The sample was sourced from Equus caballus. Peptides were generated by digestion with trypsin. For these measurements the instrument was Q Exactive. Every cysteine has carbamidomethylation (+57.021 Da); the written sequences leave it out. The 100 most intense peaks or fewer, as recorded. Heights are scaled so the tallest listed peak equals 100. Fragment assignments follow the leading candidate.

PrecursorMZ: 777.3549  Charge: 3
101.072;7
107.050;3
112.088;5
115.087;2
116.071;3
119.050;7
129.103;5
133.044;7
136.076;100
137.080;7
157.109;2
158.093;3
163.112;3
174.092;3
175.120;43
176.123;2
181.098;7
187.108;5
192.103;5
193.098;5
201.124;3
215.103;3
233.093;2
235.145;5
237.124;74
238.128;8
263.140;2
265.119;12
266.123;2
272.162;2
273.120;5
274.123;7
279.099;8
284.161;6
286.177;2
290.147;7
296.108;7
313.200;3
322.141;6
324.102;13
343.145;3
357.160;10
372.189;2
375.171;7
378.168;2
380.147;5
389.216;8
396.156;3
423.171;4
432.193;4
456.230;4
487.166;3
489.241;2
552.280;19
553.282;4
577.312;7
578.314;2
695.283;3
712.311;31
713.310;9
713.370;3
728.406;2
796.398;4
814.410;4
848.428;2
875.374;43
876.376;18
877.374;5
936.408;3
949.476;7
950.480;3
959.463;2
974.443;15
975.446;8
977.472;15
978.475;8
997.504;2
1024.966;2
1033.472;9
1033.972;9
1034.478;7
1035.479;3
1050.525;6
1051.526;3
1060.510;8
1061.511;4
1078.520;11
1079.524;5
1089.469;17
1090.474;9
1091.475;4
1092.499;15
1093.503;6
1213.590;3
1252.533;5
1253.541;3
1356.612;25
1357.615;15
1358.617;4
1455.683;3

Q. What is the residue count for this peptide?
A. The peptide has 19 residues.

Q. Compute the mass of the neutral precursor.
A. Take the m/z, subtract 1.00728, multiply what remains by 3, and you get 2329.043 Da.

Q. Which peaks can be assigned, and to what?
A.
112.088: imm R-NH3
133.044: imm C(cam)
136.076: imm Y
137.080: imm Y+i
157.109: y1-H2O
158.093: y1-NH3
175.120: y1
176.123: y1+i
187.108: internal DV-CO
215.103: internal DV
235.145: internal VY-CO
237.124: a2
238.128: a2+i
263.140: internal VY
265.119: b2
266.123: b2+i
273.120: y2-NH3
279.099: internal YD
290.147: y2
296.108: internal YC-CO
313.200: internal GVR
322.141: b3
324.102: internal YC
372.189: y3-NH3
378.168: internal YDV
380.147: internal TYD
389.216: y3
423.171: internal VYC
487.166: internal YCY
489.241: b9^2
552.280: y4
553.282: y4+i
577.312: b5
578.314: b5+i
695.283: y5-NH3
712.311: y5
713.310: y5+i
848.428: b8
875.374: y6
876.376: y6+i
877.374: y6+2i
949.476: a9
950.480: a9+i
959.463: b9-H2O
974.443: y7
975.446: y7+i
977.472: b9
978.475: b9+i
1024.966: y17-NH3^2
1033.472: y17^2
1033.972: y17^2+i
1034.478: y17^2+2i
1050.525: a10
1051.526: a10+i
1060.510: b10-H2O
1061.511: b10-H2O+i
1078.520: b10
1079.524: b10+i
1089.469: y8
1090.474: y8+i
1091.475: y8+2i
1252.533: y9
1253.541: y9+i
1356.612: b12
1357.615: b12+i
1358.617: b12+2i
1455.683: b13

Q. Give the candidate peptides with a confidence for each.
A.
1. TYGVRPSSETYDVYCYVDR 99%